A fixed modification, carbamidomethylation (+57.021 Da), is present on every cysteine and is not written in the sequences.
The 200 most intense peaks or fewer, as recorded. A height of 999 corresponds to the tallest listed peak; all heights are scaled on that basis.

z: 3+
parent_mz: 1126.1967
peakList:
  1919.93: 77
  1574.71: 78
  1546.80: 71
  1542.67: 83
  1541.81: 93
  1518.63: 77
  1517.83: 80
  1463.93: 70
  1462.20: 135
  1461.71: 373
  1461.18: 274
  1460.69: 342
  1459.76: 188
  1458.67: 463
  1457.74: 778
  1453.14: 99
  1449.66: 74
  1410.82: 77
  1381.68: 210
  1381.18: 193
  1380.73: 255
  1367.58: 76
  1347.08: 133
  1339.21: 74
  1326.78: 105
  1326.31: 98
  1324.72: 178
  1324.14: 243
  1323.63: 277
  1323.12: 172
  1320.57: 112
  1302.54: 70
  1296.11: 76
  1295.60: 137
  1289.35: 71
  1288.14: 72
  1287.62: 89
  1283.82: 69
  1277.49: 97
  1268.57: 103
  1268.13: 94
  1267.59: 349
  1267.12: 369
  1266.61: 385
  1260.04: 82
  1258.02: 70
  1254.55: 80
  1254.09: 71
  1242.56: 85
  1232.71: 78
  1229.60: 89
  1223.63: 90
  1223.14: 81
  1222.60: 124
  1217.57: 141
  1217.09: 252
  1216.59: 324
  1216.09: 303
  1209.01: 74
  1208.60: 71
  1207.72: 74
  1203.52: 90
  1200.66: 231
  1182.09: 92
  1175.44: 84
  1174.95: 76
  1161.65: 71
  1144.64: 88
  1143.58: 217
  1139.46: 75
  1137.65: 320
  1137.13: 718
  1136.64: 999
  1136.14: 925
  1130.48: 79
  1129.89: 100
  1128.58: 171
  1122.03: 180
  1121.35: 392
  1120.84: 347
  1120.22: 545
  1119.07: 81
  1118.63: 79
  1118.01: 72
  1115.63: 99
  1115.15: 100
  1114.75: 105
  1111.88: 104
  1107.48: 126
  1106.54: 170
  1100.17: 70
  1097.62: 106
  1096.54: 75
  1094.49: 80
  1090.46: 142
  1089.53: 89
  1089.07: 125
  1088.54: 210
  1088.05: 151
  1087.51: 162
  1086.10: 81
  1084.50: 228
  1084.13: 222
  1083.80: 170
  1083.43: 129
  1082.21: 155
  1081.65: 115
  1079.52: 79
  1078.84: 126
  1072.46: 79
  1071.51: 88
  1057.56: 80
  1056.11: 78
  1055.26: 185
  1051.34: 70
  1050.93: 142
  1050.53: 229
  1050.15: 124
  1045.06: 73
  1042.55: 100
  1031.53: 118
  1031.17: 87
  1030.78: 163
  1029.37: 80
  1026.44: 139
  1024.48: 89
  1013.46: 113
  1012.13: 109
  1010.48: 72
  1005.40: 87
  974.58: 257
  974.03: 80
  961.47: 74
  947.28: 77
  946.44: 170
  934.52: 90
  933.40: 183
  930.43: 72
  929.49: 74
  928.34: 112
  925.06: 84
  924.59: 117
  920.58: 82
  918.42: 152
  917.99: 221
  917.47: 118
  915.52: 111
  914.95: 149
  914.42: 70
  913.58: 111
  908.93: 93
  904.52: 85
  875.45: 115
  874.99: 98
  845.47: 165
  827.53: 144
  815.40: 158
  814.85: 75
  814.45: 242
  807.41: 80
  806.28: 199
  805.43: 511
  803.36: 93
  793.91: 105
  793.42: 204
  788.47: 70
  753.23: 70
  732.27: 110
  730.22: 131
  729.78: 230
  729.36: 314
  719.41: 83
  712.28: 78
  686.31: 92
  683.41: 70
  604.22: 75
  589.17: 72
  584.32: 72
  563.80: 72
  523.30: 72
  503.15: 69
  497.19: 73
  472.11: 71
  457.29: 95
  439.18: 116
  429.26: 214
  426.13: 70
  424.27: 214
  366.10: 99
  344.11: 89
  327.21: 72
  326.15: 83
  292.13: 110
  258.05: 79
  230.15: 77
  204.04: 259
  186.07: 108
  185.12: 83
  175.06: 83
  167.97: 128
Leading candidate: GATGGLCDLTCPPTKVYKPCGPIQPATCNSR, almost certain, 99%
Formula: C141H230N42O46S4
Theoretical neutral mass: 3375.5832 Da
Error: -4.4 ppm
Share of listed intensity explained: 28%
Cleavages seen: 17 of 30
Taxon: Homo sapiens
Observed mass: 3375.568 Da
Peaks accounted for:
175.06  y_1+ +R
805.43  y_7+
933.40  y_8+ +Q
1143.58  y_10+ +PI
1200.66  y_11+ +G
1457.74  y_13+ +PC
729.36  y_13++
874.99  y_15++ +YK
924.59  y_16++ +V
1087.51  y_19++ +PTK
1136.14  y_20++ +P
1216.09  y_21++ +C
1266.61  y_22++ +T
1323.12  y_23++ +L
1380.73  y_24++ +D
1460.69  y_25++ +C
230.15  b_3+ +GAT
344.11  b_5+ +GG
457.29  b_6+ +L
732.27  b_8+ +CD
845.47  b_9+ +L
946.44  b_10+ +T
1106.54  b_11+ +C
1203.52  b_12+ +P
814.85  b_16++
1919.93  b_18+ +YK
1222.60  b_23++
326.15  b_5-H2O+
439.18  b_6-H2O+
928.34  b_10-H2O+
1120.22  prec-H2O+++
806.28  y_7+ isotope
929.49  b_10-H2O+ isotope
934.52  y_8+ isotope
947.28  b_10+ isotope
1107.48  b_11+ isotope
1144.64  y_10+ isotope
1458.67  y_13+ isotope

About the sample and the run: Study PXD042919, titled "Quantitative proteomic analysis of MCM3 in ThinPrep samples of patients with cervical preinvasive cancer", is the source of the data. The biological material was derived from Homo sapiens. Experimental condition: material: cervical cytology cells (ThinPrep liquid-based sample); method: Orbitrap Fusion, DDA. Protein cleavage by trypsin. The fragment scans are low resolution (about ±0.5 m/z).